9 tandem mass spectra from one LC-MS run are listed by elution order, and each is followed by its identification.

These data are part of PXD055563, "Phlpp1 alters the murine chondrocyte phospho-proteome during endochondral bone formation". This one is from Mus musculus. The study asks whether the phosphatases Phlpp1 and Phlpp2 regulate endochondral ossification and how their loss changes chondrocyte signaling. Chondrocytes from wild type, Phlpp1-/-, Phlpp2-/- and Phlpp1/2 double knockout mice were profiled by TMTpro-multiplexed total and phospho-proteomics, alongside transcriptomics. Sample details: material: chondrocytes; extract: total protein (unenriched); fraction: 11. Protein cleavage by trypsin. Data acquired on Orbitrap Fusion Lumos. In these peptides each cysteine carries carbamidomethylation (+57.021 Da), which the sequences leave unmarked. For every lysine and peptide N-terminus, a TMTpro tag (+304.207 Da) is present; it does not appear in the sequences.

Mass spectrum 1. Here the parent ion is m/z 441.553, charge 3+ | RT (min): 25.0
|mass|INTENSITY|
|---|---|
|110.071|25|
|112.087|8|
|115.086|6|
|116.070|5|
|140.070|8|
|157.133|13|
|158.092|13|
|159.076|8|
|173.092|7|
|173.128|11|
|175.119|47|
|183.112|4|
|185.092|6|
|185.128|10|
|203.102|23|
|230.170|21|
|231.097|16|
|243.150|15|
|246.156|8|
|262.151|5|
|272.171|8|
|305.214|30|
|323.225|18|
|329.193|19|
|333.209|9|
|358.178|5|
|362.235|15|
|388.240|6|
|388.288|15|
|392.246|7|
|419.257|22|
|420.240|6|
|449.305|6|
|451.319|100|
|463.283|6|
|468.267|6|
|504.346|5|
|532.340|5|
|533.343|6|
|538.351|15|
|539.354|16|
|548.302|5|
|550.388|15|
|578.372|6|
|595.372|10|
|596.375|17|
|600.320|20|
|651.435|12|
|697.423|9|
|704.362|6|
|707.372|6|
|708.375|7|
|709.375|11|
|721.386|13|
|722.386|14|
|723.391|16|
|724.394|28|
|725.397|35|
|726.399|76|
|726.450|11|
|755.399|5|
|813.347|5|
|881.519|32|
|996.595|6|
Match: GMDDDRGPR
Conf.: very high, 99%
Modifications: only the fixed ones
Theoretical neutral mass: 1321.6369 Da
Observed mass: 1321.637 Da
Annotated peaks: y1 = 175.119, y2 = 272.171, y3 = 329.193, y4++ = 243.150, y5 = 600.320, y6++ = 358.178, b1 = 362.235, y1-NH3 = 158.092, y4-NH3 = 468.267, y7-NH3 = 813.347, imm(R-NH3) = 112.087, intact tag = 305.214

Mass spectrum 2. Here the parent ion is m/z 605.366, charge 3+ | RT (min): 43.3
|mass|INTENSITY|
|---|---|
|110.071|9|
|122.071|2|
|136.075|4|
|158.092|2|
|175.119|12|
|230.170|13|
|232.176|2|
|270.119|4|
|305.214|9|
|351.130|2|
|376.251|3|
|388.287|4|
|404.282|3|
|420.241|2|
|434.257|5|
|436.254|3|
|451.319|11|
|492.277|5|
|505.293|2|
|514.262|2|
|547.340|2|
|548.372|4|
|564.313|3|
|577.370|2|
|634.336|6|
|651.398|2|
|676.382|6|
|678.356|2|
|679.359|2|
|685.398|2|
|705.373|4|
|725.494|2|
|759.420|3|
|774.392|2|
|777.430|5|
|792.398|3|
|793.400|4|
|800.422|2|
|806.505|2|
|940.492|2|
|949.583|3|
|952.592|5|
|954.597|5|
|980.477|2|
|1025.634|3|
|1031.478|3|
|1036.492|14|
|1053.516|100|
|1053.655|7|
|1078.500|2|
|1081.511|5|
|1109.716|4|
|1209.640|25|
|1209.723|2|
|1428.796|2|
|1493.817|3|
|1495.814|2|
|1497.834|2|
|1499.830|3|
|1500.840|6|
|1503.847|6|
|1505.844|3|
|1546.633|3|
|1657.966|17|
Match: AEEAPEKK
Conf.: high, 90%
Modifications: only the fixed ones
Theoretical neutral mass: 1813.0767 Da
Observed mass: 1813.076 Da
Annotated peaks: y1 = 451.319, y4 = 1109.716, b1 = 376.251, b2 = 505.293, b3 = 634.336, b4 = 705.373, intact tag = 305.214

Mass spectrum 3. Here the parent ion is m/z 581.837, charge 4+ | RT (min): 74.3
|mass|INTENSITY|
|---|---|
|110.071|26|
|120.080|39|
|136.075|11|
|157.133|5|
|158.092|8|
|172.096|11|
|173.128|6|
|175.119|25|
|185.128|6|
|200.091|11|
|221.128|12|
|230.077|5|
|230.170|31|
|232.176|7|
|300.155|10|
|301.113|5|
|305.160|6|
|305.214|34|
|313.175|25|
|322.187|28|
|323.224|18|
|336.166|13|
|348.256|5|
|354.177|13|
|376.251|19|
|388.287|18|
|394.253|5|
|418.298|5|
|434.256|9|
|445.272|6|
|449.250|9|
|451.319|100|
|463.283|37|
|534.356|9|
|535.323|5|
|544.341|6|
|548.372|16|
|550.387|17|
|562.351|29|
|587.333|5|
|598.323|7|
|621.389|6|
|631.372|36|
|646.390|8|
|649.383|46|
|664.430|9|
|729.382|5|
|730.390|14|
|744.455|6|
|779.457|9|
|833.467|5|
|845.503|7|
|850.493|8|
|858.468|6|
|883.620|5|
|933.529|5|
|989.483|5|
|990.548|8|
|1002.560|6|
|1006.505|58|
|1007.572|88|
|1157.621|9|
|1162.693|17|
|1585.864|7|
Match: ASVSITFDNSDKK
Conf.: very high, 99%
Modifications: only the fixed ones
Theoretical neutral mass: 2323.3205 Da
Observed mass: 2323.319 Da
Annotated peaks: y1 = 451.319, y2 = 883.620, b1 = 376.251, b2 = 463.283, b3 = 562.351, b4 = 649.383, b2-H2O = 445.272, b3-H2O = 544.341, b4-H2O = 631.372, b5-H2O = 744.455, b6-H2O = 845.503, a1 = 348.256, a3 = 534.356, a4 = 621.389, imm(F) = 120.080, intact tag = 305.214

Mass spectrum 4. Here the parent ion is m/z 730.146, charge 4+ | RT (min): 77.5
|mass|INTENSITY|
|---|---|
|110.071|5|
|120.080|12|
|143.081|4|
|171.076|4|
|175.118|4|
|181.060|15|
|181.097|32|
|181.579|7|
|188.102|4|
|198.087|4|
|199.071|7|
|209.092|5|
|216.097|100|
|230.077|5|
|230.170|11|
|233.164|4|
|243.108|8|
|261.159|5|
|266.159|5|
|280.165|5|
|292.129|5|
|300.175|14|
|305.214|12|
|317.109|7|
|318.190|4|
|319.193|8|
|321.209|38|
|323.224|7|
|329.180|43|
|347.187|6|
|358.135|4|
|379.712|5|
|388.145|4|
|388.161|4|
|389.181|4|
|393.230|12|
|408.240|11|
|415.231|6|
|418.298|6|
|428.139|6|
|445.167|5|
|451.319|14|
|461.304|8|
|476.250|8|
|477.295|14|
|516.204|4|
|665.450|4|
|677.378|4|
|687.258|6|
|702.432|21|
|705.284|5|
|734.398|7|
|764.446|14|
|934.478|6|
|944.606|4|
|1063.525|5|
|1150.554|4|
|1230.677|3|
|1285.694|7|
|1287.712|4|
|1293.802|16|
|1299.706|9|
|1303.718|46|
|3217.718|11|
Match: LGSDGAEESMETLPKPSEK
Conf.: high, 90%
Modifications: only the fixed ones
Theoretical neutral mass: 2916.5572 Da
Observed mass: 2916.555 Da
Annotated peaks: y1 = 451.319, y4 = 764.446, y6 = 1293.802, b1 = 418.298, b4 = 677.378, b5 = 734.398, b7 = 934.478, b8 = 1063.525, b9 = 1150.554, intact tag = 305.214

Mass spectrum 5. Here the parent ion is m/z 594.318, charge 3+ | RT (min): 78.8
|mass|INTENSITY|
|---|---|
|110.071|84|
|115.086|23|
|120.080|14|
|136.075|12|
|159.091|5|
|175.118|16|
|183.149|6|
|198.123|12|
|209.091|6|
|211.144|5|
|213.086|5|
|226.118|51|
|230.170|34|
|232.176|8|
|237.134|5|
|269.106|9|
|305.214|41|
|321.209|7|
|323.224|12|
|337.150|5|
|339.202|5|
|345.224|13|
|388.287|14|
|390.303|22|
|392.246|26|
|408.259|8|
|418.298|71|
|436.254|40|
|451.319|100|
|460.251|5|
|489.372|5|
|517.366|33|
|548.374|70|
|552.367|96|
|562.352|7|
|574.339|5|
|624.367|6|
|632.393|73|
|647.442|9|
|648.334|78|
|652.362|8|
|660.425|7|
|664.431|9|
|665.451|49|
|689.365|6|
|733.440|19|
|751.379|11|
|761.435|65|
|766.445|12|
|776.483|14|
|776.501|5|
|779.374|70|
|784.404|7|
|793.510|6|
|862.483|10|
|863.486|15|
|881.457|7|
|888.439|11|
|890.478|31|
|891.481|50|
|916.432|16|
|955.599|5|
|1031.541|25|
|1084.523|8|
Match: MPDMHVSMPK
Conf.: very high, 99%
Modifications: only the fixed ones
Theoretical neutral mass: 1779.9331 Da
Observed mass: 1779.932 Da
Annotated peaks: y1 = 451.319, y2 = 548.374, y4 = 766.445, b1 = 436.254, b3 = 648.334, b4 = 779.374, b5 = 916.432, b7-H2O = 1084.523, a1 = 408.259, a4 = 751.379, a5 = 888.439, imm(H) = 110.071, intact tag = 305.214
Another precursor seems to contribute: LVDEEPQLTK (3+, m/z 594.02): b2 = 517.366, y2 = 552.367, b3 = 632.393, y3 = 665.451, b4 = 761.435, y4 = 793.510, b5 = 890.478

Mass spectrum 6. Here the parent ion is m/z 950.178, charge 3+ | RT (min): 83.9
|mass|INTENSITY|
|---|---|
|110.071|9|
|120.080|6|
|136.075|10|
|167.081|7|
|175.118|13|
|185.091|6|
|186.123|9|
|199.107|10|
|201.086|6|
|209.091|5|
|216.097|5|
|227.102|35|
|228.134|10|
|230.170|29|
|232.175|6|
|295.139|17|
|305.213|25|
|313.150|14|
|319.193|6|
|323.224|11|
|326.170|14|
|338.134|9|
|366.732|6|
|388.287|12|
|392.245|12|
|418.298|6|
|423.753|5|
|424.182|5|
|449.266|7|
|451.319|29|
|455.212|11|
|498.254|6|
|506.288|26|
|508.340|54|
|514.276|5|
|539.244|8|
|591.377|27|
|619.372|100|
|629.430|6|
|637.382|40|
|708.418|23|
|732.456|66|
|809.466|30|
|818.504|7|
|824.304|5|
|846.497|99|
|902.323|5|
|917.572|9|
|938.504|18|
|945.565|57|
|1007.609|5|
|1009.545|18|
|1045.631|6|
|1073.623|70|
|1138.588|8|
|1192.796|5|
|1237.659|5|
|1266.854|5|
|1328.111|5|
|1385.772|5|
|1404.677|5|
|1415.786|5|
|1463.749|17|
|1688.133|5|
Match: SGGLLNVQPSQPEVEAETAEGK
Conf.: very high, 99%
Modifications: only the fixed ones
Theoretical neutral mass: 2847.5111 Da
Observed mass: 2847.512 Da
Annotated peaks: y1 = 451.319, y2 = 508.340, y3 = 637.382, y3++ = 319.193, y4 = 708.418, y5 = 809.466, y6 = 938.504, y7 = 1009.545, y8 = 1138.588, y9 = 1237.659, y11 = 1463.749, b1 = 392.245, b2 = 449.266, b3 = 506.288, b4 = 619.372, b5 = 732.456, b6 = 846.497, b7 = 945.565, b8 = 1073.623, b11 = 1385.772, a4 = 591.377, a6 = 818.504, a7 = 917.572, a8 = 1045.631, internal PS-H2O = 167.081, internal PS = 185.091, internal PE-CO = 199.107, internal EA = 201.086, internal PE-H2O = 209.091, internal SQ = 216.097, internal PE = 227.102, internal LN = 228.134, internal QPS-H2O = 295.139, internal QPS = 313.150, internal PEV = 326.170, internal PEVE = 455.212, internal PSQPE = 539.244, intact tag = 305.213

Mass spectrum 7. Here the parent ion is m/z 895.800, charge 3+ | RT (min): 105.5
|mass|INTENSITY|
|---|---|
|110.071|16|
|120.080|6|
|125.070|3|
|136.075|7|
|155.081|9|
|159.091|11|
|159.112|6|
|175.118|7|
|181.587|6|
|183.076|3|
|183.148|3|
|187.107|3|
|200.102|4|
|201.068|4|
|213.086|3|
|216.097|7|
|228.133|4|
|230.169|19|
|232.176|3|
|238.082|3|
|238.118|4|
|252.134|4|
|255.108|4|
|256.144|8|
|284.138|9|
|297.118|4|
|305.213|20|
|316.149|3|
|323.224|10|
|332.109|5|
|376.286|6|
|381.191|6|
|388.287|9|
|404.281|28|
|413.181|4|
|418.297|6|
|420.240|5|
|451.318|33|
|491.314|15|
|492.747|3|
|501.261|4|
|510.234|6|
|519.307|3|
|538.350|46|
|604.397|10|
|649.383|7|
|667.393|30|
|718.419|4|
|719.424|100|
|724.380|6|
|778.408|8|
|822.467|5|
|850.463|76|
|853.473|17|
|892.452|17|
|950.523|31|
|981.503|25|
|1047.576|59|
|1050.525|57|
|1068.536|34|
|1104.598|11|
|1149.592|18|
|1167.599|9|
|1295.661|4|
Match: VSLDMMSVQANTGPPWESK
Conf.: very high, 99%
Modifications: only the fixed ones
Theoretical neutral mass: 2684.3799 Da
Observed mass: 2684.378 Da
Annotated peaks: y1 = 451.318, y2 = 538.350, y3 = 667.393, y4 = 853.473, y5 = 950.523, y6 = 1047.576, y7 = 1104.598, b1 = 404.281, b2 = 491.314, b3 = 604.397, b4 = 719.424, b5 = 850.463, b6 = 981.503, b7 = 1068.536, b8 = 1167.599, b9 = 1295.661, y3-H2O = 649.383, b7-H2O = 1050.525, b8-H2O = 1149.592, a1 = 376.286, a5 = 822.467, internal GP = 155.081, internal SV-CO = 159.112, internal SV = 187.107, internal QA = 200.102, internal NT = 216.097, internal VQ = 228.133, internal GPP = 252.134, internal PW-CO = 256.144, internal PW = 284.138, internal SLD = 316.149, internal PPW = 381.191, internal PWE = 413.181, internal PPWE = 510.234, imm(W) = 159.091, intact tag = 305.213

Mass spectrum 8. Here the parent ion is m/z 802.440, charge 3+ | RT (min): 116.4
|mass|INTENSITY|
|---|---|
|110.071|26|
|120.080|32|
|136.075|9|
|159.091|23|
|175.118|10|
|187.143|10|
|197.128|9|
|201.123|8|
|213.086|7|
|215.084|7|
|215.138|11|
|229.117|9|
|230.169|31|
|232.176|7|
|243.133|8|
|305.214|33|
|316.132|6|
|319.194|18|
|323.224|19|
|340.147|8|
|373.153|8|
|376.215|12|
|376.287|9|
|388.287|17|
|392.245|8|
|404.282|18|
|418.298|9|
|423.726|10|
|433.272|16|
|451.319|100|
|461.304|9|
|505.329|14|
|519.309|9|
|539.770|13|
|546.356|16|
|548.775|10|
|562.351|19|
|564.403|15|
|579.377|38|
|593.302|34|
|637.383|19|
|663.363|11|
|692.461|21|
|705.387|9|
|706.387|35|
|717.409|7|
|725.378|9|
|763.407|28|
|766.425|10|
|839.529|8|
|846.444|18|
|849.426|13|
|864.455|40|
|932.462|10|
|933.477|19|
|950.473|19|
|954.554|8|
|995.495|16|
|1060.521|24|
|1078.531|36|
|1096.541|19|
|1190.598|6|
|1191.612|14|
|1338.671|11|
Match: QCIGTMTIEIDFLQK
Conf.: very high, 99%
Modifications: only the fixed ones
Theoretical neutral mass: 2404.2991 Da
Observed mass: 2404.298 Da
Annotated peaks: y1 = 451.319, y2 = 579.377, y3 = 692.461, y4 = 839.529, y5 = 954.554, b1 = 433.272, b2 = 593.302, b3 = 706.387, b4 = 763.407, b5 = 864.455, b6 = 995.495, b7 = 1096.541, b9 = 1338.671, y2-NH3 = 562.351, b5-H2O = 846.444, b7-H2O = 1078.531, b8-H2O = 1191.612, internal TI-CO = 187.143, internal TI-H2O = 197.128, internal ID-CO = 201.123, internal TI = 215.138, internal ID = 229.117, internal IE = 243.133, imm(F) = 120.080, intact tag = 305.214

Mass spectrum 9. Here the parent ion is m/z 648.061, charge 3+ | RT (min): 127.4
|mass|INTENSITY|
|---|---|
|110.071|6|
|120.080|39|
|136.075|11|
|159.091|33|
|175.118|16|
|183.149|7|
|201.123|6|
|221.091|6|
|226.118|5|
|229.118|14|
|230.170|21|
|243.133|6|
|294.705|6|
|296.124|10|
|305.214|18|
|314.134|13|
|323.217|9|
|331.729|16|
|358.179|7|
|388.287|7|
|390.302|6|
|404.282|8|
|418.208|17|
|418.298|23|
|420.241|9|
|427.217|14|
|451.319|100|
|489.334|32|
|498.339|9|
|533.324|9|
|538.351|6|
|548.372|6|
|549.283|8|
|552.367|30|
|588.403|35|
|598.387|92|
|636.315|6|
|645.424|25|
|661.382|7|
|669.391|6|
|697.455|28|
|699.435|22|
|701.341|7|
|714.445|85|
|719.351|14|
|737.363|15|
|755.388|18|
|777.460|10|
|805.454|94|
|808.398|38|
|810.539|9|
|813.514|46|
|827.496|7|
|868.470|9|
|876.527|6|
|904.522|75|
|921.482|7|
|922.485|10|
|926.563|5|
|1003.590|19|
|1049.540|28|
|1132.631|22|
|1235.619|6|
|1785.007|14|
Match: LAVGCVVELVFK
Conf.: very high, 99%
Modifications: only the fixed ones
Theoretical neutral mass: 1941.1618 Da
Observed mass: 1941.161 Da
Annotated peaks: y1 = 451.319, y2 = 598.387, y3 = 697.455, y4 = 810.539, b1 = 418.298, b2 = 489.334, b3 = 588.403, b4 = 645.424, b5 = 805.454, b6 = 904.522, b7 = 1003.590, b8 = 1132.631, a1 = 390.302, a5 = 777.460, a6 = 876.527, internal VE-CO = 201.123, internal VE = 229.118, internal EL = 243.133, imm(F) = 120.080, intact tag = 305.214